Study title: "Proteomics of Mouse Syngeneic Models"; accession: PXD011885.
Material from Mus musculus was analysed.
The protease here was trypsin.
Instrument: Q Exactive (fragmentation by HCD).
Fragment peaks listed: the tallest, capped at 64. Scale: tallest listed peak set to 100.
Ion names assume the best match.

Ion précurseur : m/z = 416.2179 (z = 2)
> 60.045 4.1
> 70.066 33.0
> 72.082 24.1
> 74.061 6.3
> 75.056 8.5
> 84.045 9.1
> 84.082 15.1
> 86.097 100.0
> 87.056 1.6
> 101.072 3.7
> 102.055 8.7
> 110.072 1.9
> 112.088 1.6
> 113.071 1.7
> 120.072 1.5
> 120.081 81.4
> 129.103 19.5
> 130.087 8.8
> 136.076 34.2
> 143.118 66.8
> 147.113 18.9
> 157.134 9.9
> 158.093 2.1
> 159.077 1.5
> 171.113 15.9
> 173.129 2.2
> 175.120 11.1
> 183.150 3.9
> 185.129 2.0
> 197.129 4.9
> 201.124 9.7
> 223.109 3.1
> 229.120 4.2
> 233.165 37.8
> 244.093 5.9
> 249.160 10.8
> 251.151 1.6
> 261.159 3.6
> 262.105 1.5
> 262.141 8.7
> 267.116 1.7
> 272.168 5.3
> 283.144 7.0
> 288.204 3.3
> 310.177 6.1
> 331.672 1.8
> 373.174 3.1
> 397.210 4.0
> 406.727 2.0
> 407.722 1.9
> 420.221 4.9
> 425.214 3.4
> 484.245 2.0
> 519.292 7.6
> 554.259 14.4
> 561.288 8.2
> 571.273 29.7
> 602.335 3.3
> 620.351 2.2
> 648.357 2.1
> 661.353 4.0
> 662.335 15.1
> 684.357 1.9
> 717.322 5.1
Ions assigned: imm(S) 60.045 | imm(K-NH3) 84.082 | imm(L/I) 86.097 | imm(F) 120.081 | y1-H2O 129.103 | y1-NH3 130.087 | imm(Y) 136.076 | y1 147.113 | IS-CO internal 173.129 | IS internal 201.124 | a2 233.165 | SSS-H2O internal 244.093 | b2 261.159 | SSS internal 262.105 | y2 310.177 | y3 397.210 | y4 484.245 | y5 571.273 | y6 684.357
Possible identities: {"FISSSYK": "99%"}
Elemental formula: C39H58N8O12
Monoisotopic mass: 830.4174 Da
Error: +4.6 ppm
Matched intensity: 53%
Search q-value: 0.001